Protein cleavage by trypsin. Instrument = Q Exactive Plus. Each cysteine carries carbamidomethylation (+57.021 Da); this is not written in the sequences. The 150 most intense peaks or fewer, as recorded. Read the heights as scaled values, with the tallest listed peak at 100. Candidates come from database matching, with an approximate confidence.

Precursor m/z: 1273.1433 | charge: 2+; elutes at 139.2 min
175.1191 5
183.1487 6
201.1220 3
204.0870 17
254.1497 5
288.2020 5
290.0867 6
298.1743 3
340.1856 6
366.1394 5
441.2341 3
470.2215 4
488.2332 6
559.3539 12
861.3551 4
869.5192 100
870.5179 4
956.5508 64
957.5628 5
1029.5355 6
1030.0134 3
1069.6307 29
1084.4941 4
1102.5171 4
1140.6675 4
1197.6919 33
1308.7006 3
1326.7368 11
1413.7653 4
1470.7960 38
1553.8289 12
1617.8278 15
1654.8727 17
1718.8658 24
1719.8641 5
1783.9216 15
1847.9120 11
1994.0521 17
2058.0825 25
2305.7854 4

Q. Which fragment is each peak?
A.
y1	175.12
y2	288.20
y5	559.35
y9	869.52
y10	956.55
y11	1069.63
y12	1140.67
y13	1197.69
y14	1326.74
y15	1413.77
y16	1470.80
y17	1617.83
y18	1718.87
y19	1847.91
y21++	1029.54
b2	201.12
b5	488.23
y17-CH4SO	1553.83
y18-CH4SO	1654.87
y19-CH4SO	1783.92
y21-CH4SO	1994.05
b3-H2O	254.15
b5-H2O	470.22
LSP internal	298.17
EPL internal	340.19
PLET internal	441.23
y9 M+1	870.52
y18 M+1	1719.86

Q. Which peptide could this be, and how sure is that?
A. VTASEPLETM(ox)GSEGALSPGGVASLLR
How sure: 0.99

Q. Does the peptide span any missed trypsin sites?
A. Zero.

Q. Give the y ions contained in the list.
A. y1, y2, y5, y9, y10, y11, y12, y13, y14, y15, y16, y17, y18, y19 and y21.